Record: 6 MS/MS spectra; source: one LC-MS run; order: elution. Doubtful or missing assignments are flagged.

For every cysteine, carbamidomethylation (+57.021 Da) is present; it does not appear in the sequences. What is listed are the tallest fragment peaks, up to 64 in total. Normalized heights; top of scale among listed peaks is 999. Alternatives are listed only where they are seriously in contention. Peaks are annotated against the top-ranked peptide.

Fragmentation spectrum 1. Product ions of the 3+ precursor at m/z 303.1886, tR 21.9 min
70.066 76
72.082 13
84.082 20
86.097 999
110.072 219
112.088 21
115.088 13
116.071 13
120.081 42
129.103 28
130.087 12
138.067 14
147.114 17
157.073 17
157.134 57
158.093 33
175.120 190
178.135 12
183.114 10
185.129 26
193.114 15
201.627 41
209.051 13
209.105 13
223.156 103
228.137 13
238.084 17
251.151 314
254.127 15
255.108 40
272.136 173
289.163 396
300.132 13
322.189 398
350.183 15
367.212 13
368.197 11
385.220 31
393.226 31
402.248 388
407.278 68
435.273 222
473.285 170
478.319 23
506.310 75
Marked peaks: none made
Shortlist: none found

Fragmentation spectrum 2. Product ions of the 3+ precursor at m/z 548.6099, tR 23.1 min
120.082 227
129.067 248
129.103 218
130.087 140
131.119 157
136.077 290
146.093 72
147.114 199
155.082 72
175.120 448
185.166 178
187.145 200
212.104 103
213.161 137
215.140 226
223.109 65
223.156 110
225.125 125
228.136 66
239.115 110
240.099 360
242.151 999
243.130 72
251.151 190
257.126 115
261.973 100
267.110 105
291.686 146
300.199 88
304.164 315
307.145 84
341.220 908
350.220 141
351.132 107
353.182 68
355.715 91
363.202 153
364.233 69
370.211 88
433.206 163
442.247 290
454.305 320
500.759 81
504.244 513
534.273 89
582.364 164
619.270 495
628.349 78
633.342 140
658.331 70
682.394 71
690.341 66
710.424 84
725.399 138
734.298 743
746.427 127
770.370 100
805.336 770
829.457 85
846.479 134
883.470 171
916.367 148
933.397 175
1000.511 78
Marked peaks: none made
Shortlist: none found

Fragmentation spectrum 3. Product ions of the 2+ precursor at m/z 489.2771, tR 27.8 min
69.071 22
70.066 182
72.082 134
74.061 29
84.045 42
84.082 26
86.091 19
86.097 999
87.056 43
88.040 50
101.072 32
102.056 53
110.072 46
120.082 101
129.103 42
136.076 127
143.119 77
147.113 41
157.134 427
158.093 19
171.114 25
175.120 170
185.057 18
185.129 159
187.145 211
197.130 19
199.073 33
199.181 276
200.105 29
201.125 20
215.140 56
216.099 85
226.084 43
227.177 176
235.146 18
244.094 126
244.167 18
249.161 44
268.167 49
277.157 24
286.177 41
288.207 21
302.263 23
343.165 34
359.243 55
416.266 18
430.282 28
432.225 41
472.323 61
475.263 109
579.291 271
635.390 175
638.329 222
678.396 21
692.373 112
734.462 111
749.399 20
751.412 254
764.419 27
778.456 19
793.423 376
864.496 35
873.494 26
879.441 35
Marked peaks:
y1 +R 175.120
y3 +QE 432.225
y4 +F 579.291
y5 +I 692.373
y6 +T 793.423
b2 +AI 185.129
b3 +T 286.177
y1-NH3 158.093
b3-H2O 268.167
a2 157.134
internal IT-CO 187.145
internal IT-H2O 197.130
internal IT 215.140
Imm-T 74.061
Imm-E-H2O 84.045
Imm-L/I 86.097
Imm-Q 101.072
Imm-E 102.056
Imm-F 120.082
Shortlist:
1) AITIFQER (leaning)

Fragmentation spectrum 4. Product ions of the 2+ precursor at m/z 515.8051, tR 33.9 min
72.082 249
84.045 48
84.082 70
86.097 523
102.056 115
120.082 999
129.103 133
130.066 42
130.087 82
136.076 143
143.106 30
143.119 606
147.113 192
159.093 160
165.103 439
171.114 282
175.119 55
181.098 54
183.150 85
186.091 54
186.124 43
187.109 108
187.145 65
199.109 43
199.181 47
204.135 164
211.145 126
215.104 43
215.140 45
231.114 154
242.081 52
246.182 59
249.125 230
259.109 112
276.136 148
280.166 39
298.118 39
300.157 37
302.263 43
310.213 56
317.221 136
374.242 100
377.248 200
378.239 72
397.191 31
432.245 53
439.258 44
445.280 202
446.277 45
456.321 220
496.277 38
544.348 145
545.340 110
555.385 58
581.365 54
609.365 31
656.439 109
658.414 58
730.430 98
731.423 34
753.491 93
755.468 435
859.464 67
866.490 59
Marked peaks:
y1 +K 147.113
y3 +GL 317.221
y4 +D 432.245
y5 +L 545.340
y6 +L 658.414
y7 +P 755.468
y7++ 378.239
b2 +FQ 276.136
y1-H2O 129.103
y1-NH3 130.087
b2-NH3 259.109
b8-H2O 866.490
internal PLLD 439.258
internal PLLDG 496.277
internal PLLDGL 609.365
Imm-Q-NH3 84.045
Imm-K-NH3 84.082
Imm-L/I 86.097
Imm-F 120.082
Shortlist:
1) FQPLLDGLK (fairly confident)
2) FQPLLDLGK (doubtful)
Two adjacent residues could be the other way round.
Calculated mass: 1029.5859 Da

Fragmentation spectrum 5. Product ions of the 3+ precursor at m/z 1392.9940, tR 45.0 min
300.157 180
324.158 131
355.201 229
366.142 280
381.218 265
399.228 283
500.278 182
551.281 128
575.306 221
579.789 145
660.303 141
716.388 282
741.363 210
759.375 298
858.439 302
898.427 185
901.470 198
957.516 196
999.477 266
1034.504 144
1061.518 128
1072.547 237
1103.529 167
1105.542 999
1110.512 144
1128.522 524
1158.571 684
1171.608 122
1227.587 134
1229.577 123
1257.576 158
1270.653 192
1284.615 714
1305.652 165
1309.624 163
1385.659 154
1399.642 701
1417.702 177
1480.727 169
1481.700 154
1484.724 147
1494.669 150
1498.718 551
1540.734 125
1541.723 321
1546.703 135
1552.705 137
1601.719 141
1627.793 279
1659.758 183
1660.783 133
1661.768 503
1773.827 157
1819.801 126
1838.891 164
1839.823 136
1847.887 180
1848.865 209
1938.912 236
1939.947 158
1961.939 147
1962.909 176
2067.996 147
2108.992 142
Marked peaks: none made
Shortlist: not identified

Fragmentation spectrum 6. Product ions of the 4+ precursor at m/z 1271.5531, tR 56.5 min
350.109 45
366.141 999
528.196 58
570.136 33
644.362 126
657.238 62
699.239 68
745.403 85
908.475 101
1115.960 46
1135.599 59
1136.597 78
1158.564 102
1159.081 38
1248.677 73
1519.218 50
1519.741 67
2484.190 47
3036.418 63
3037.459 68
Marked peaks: none made
Shortlist: unassigned

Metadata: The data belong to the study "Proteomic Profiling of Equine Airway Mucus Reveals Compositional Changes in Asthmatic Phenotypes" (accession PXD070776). Sample origin: Equus caballus. Sample conditions: material: airway mucus from bronchoalveolar lavage fluid; extract: Alcian Blue precipitated mucus pellet, FASP tryptic digest. The digestion used trypsin. Spectra were acquired by HCD fragmentation; the instrument was Q Exactive HF.